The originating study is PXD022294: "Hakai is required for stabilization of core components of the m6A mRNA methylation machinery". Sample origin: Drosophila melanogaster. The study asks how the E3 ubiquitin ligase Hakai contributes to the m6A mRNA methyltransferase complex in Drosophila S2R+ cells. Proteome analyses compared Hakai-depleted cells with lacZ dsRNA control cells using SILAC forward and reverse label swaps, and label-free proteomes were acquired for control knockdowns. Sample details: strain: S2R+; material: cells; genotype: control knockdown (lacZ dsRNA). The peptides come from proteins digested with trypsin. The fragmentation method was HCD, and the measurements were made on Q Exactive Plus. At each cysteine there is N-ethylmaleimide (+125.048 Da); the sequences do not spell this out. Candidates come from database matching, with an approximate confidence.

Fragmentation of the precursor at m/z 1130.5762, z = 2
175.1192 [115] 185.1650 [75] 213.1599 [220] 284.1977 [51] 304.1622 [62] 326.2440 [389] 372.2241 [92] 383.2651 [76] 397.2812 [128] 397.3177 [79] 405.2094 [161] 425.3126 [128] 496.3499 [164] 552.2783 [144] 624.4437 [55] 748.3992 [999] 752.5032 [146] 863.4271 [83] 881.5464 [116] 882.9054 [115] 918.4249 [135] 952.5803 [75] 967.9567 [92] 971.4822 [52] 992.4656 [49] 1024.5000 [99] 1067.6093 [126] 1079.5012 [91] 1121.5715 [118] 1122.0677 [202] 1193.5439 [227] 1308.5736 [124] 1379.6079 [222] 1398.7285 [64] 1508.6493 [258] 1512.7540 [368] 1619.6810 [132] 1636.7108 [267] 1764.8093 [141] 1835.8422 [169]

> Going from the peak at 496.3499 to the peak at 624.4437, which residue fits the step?
The spacing of 128.0938 matches lysine (K), whose residue mass is 128.0950.

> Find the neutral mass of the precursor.
The neutral mass is 2259.138 Da, from (m/z − 1.00728) × 2.

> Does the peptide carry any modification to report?
No, nothing to report.

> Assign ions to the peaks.
y6 748.3992; b3 326.2440; b14 1512.7540; y14 1636.7108; y13 1508.6493; y10 1193.5439; y12 1379.6079; b2 213.1599; precursor-17^2+ 1122.0677; y16 1835.8422; b5 496.3499; y3 405.2094; b7 752.5032; y4 552.2783; y15 1764.8093; y16^2+ 918.4249; y14-17 1619.6810; int LLVA 397.2812; b4 425.3126; b10 1067.6093; y11 1308.5736; precursor-18^2+ 1121.5715; b8 881.5464; y15^2+ 882.9054; y1 175.1192; y18^2+ 1024.5000; y17^2+ 967.9567; y9 1079.5012; y7 863.4271; a4 397.3177; a2 185.1650; b9 952.5803; y2 304.1622; b6 624.4437; int LVA 284.1977; y8 992.4656

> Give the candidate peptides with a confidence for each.
  VLLVAKQEADNSEDPVFTER [99%]

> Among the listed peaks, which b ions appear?
b2, b3, b4, b5, b6, b7, b8, b9, b10 and b14.

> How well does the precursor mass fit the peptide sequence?
Taking 1130.5764 as the calculated m/z, the error equals -0.2 ppm.